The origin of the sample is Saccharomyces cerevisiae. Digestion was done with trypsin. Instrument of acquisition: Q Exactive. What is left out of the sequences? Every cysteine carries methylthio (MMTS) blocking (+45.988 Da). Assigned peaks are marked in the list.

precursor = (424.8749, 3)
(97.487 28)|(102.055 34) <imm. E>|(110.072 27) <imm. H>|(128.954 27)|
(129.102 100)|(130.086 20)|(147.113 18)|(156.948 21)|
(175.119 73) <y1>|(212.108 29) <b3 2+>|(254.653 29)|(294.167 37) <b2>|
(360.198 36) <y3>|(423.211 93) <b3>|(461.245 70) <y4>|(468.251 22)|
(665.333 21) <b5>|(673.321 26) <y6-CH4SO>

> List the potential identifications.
{"RHEIEM[Oxidation]TANR": "99%"}

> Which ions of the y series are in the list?
y1, y3 and y4.